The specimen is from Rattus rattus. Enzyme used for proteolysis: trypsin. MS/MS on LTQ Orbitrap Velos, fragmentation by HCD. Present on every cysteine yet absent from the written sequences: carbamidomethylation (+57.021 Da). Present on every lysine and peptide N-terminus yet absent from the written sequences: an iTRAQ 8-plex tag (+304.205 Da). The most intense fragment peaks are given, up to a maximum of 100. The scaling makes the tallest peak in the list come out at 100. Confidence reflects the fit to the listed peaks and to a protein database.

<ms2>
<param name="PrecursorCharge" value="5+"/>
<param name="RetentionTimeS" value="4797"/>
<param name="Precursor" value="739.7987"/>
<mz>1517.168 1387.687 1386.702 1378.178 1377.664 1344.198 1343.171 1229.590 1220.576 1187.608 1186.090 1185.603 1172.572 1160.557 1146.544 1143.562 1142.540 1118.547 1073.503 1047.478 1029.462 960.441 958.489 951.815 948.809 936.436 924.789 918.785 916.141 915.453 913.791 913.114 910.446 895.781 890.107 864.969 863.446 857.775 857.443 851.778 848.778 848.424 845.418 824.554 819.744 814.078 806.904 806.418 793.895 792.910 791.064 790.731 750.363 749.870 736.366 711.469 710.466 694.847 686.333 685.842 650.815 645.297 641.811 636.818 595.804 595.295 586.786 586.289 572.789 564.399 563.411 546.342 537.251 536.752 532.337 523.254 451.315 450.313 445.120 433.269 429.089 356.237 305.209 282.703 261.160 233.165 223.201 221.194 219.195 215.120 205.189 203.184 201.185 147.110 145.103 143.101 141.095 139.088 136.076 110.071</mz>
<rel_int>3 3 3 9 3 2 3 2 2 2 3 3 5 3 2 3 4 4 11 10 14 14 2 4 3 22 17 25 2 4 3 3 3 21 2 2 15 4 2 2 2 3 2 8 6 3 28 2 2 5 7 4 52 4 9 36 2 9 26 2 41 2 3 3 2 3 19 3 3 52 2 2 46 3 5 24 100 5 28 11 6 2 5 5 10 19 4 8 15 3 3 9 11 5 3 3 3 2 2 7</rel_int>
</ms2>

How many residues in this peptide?
Residue count: 26.

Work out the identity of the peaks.
451.32	y1
564.40	y2
282.70	y2^2
711.47	y3
356.24	y3^2
824.55	y4
433.27	b1
532.34	b2
936.44	b5
1073.50	b6
537.25	b6^2
1172.57	b7
586.79	b7^2
650.82	b8^2
686.33	b9^2
750.36	b10^2
806.90	b11^2
863.45	b12^2
1185.60	b17^2
790.73	b17^3
819.74	b18^3
857.44	b19^3
1343.17	b20^2
895.78	b20^3
924.79	b21^3
641.81	b8-H2O^2
1377.66	b21-H2O^2
1378.18	b21-NH3^2
233.17	LF-CO internal
261.16	LF internal
645.30	PFRED internal
110.07	immonium H
305.21	tag ion
791.06	b17^3 13C
857.78	b19^3 13C
1186.09	b17^2 13C

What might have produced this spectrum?
  QVCEDHVQAQILPFREDSLDSVLFLK, 0.99

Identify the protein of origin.
Cullin-4A (Cul4a, B2RYJ3, Rattus norvegicus), residues 108 to 133.